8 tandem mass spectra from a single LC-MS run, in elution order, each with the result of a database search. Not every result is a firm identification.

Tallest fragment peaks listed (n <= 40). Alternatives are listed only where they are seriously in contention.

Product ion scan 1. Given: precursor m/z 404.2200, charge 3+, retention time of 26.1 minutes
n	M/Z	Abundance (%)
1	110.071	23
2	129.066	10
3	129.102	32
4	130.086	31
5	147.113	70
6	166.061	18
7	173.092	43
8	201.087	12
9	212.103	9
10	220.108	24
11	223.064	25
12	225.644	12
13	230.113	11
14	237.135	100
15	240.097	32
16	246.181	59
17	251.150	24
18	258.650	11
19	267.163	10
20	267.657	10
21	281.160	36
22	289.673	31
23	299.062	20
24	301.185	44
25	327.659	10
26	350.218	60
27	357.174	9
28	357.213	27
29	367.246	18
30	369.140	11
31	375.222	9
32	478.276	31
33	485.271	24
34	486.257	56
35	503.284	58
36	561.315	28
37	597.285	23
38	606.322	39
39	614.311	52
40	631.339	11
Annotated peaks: 147.113 (y1 +K), 246.181 (y2 +V), 375.222 (y3 +E), 503.284 (y4 +Q), 631.339 (y5 +Q), 237.135 (b2 +VH), 350.218 (b3 +L), 478.276 (b4 +Q), 129.102 (y1-H2O), 130.086 (y1-NH3), 357.213 (y3-H2O), 485.271 (y4-H2O), 486.257 (y4-NH3), 614.311 (y5-NH3), 561.315 (b5-H2O), 281.160 (b5-H2O++), 212.103 (internal QT-H2O), 230.113 (internal QT), 251.150 (internal HL), 357.174 (internal QEV), 110.071 (immonium H)
Candidate: VHLQTQQEVK at M+1
Certainty: more likely than not
Next best: VHLQTQ(deam)QEVK (less likely)
Species: Homo sapiens

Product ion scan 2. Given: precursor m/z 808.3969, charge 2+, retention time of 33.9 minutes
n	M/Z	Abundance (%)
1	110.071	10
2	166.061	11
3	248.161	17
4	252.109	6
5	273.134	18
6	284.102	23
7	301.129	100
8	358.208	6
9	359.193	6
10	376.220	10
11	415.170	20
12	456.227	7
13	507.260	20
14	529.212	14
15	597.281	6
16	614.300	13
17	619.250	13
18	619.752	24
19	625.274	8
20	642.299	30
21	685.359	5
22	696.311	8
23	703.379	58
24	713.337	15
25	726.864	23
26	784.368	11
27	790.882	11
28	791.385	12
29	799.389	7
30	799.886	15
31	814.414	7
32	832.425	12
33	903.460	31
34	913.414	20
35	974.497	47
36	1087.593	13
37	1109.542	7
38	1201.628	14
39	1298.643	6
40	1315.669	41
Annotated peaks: 248.161 (y2 +TK), 376.220 (y3 +Q), 507.260 (y4 +M), 703.379 (y6 +PV), 832.425 (y7 +Q(deam)), 903.460 (y8 +A), 974.497 (y9 +A), 1087.593 (y10 +L), 1201.628 (y11 +N), 1315.669 (y12 +N), 726.864 (y13++ +H), 301.129 (b2 +YH), 415.170 (b3 +N), 529.212 (b4 +N), 642.299 (b5 +L), 713.337 (b6 +A), 784.368 (b7 +A), 913.414 (b8 +Q(deam)), 1109.542 (b10 +PV), 358.208 (y3-H2O), 359.193 (y3-NH3), 814.414 (y7-H2O), 1298.643 (y12-NH3), 625.274 (b5-NH3), 696.311 (b6-NH3), 273.134 (a2), 614.300 (a5), 799.389 (precursor-H2O++), 799.886 (precursor-NH3++), 252.109 (internal HN), 456.227 (internal PVMQ), 110.071 (immonium H)
Candidate: YHNNLAAQ(deam)PVMQTK
Certainty: almost certain
Species: Homo sapiens

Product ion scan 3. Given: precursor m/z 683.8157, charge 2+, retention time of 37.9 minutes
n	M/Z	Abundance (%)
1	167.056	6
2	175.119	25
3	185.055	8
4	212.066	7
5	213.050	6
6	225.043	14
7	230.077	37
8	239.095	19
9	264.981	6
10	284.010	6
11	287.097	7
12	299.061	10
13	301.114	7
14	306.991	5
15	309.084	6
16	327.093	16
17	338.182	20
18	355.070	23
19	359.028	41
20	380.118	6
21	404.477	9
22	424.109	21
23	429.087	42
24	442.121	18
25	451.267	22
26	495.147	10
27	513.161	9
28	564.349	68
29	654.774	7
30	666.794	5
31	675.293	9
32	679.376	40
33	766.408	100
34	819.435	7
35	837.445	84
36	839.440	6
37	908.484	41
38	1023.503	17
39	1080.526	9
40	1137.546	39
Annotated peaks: 175.119 (y1 +R), 338.182 (y2 +Y), 451.267 (y3 +L), 564.349 (y4 +L), 679.376 (y5 +N(deam)), 766.408 (y6 +S), 837.445 (y7 +A), 908.484 (y8 +A), 1023.503 (y9 +D), 1080.526 (y10 +G), 1137.546 (y11 +G), 230.077 (b2 +DN), 287.097 (b3 +G), 819.435 (y7-H2O), 212.066 (b2-H2O), 213.050 (b2-NH3), 327.093 (b4-NH3), 442.121 (b5-NH3), 513.161 (b6-NH3), 675.293 (precursor-NH3++), 301.114 (internal GGDA)
Candidate: DNGGDAASN(deam)LLYR
Certainty: almost certain
Species: Homo sapiens

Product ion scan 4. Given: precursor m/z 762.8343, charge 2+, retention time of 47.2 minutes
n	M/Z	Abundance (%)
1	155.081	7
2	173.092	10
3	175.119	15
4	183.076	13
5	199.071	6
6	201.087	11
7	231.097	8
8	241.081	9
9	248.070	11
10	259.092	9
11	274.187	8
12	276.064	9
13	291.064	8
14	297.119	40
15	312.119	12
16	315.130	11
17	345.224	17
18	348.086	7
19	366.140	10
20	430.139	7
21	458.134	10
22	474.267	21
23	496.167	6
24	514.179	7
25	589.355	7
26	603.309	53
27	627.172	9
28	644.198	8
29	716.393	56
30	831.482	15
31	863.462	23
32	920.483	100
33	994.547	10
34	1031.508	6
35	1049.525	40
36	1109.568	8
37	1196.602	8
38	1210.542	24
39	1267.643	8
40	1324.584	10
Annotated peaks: 175.119 (y1 +R), 274.187 (y2 +V), 345.224 (y3 +A), 474.267 (y4 +E), 603.309 (y5 +E), 716.393 (y6 +I), 863.462 (y7 +F), 920.483 (y8 +G), 1049.525 (y9 +E), 1324.584 (y11 +N(deam)C(cam)), 201.087 (b2 +EA), 1031.508 (y9-H2O), 183.076 (b2-H2O), 458.134 (b4-H2O), 644.198 (b6-H2O), 173.092 (a2), 231.097 (internal EE-CO), 241.081 (internal EE-H2O), 248.070 (internal N(deam)C(cam)-CO), 259.092 (internal EE), 276.064 (internal N(deam)C(cam))
Candidate: EAN(deam)C(cam)EGFIEEAVR
Certainty: almost certain
Species: Homo sapiens

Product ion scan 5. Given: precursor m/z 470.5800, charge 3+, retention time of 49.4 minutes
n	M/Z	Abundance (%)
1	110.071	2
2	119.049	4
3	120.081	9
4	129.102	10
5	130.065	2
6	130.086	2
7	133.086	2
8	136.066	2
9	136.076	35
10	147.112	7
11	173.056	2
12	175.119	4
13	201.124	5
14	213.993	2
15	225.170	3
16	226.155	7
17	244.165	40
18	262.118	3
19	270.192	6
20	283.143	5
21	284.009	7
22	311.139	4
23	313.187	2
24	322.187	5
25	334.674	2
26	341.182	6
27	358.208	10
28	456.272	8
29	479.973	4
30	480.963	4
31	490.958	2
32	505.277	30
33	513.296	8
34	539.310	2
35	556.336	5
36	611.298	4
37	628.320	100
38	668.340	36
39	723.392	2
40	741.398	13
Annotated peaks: 147.112 (y1 +K), 244.165 (y2 +P), 358.208 (y3 +N), 505.277 (y4 +F), 668.340 (y5 +Y), 334.674 (y5++), 270.192 (b2 +RL), 456.272 (b3 +W), 513.296 (b4 +G), 628.320 (b5 +D), 741.398 (b6 +I), 129.102 (y1-H2O), 130.086 (y1-NH3), 226.155 (y2-H2O), 341.182 (y3-NH3), 611.298 (b5-NH3), 723.392 (b6-H2O), 173.056 (internal GD), 262.118 (internal FN), 283.143 (internal YF-CO), 311.139 (internal YF), 120.081 (immonium F), 136.076 (immonium Y)
Candidate: RLWGDIYFNPK at M+1
Certainty: highly likely
Species: Homo sapiens

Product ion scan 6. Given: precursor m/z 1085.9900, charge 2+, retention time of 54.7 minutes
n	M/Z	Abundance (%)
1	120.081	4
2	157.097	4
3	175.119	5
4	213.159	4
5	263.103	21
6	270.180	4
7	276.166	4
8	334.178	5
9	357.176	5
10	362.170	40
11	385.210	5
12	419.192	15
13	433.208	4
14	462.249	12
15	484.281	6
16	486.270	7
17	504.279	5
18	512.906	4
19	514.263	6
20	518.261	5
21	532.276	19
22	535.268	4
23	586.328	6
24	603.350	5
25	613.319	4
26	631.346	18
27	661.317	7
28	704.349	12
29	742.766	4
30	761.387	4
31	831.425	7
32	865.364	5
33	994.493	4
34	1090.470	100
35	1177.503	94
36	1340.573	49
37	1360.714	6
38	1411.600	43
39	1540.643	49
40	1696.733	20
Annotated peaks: 175.119 (y1 +R), 276.166 (y2 +T), 462.249 (y3 +W), 704.349 (y5 +NQ), 1090.470 (y8 +PQ(deam)C(cam)), 1177.503 (y9 +S), 1340.573 (y10 +Y), 1411.600 (y11 +A), 1540.643 (y12 +E), 1696.733 (y14 +GV), 263.103 (b2 +FD), 362.170 (b3 +V), 532.276 (b5 +LG), 631.346 (b6 +V), 831.425 (b8 +EA), 994.493 (b9 +Y), 514.263 (b5-H2O), 334.178 (a3), 504.279 (a5), 603.350 (a6), 157.097 (internal GV), 213.159 (internal VL), 270.180 (internal VLG), 357.176 (internal GVEA), 385.210 (internal DVLG), 419.192 (internal AYSP), 120.081 (immonium F)
Candidate: FDVLGVEAYSPQ(deam)C(cam)NQWTR
Certainty: about even
Next best: FDVLGVEAYSPQC(cam)NQ(deam)WTR (less likely); FDVLGVEAYSPQC(cam)N(deam)QWTR (less likely)
Species: Homo sapiens

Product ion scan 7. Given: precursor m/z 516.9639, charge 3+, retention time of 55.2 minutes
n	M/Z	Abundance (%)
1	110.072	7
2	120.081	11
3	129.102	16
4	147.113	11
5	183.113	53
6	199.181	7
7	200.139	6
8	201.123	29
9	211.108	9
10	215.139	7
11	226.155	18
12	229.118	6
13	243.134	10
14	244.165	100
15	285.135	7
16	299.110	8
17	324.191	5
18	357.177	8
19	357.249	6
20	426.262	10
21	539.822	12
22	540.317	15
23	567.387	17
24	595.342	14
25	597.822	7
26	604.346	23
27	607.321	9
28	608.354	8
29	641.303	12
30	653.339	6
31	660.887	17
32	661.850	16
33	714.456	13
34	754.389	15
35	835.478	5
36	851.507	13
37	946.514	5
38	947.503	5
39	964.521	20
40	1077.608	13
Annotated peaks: 147.113 (y1 +K), 244.165 (y2 +P), 357.249 (y3 +I), 567.387 (y5 +PL), 714.456 (y6 +F), 851.507 (y7 +H), 426.262 (y7++), 539.822 (y9++ +NI), 604.346 (y10++ +E), 660.887 (y11++ +L), 229.118 (b2 +Q(deam)V), 129.102 (y1-H2O), 226.155 (y2-H2O), 595.342 (y10-H2O++), 211.108 (b2-H2O), 324.191 (b3-H2O), 201.123 (a2), 215.139 (internal LE-CO), 243.134 (internal LE), 285.135 (internal HF), 357.177 (internal LEN), 110.072 (immonium H), 120.081 (immonium F)
Candidate: Q(deam)VLENIHFPLIPK
Certainty: almost certain
Species: Homo sapiens

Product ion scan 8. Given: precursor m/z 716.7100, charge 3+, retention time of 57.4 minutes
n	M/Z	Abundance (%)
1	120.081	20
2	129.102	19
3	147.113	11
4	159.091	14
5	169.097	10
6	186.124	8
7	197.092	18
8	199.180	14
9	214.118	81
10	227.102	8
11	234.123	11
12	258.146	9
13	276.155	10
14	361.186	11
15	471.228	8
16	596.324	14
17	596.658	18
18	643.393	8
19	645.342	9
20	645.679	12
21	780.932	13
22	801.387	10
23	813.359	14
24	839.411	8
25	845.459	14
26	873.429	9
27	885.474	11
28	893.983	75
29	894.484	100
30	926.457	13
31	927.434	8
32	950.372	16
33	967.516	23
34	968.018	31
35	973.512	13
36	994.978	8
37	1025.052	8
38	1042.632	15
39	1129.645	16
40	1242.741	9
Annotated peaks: 147.113 (y1 +K), 276.155 (y2 +E), 1129.645 (y10), 780.932 (y14++), 845.459 (y15++ +E), 893.983 (y16++ +P), 596.324 (y16+++), 967.516 (y17++ +F), 645.342 (y17+++), 214.118 (b2 +VN), 361.186 (b3 +F), 129.102 (y1-H2O), 258.146 (y2-H2O), 885.474 (y16-NH3++), 197.092 (b2-NH3), 186.124 (a2), 227.102 (internal PE), 120.081 (immonium F), 596.658 (y16+++ M+1), 645.679 (y17+++ M+1), 894.484 (y16++ M+1), 968.018 (y17++ M+1)
Candidate: VNFPENGFLSPDKLSLLEK at M+1
Certainty: more likely than not
Next best: VNFPEN(deam)GFLSPDKLSLLEK (less likely)
Species: Homo sapiens

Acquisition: The biological material was derived from Homo sapiens. The enzyme used for digestion was trypsin. Fragmentation | HCD.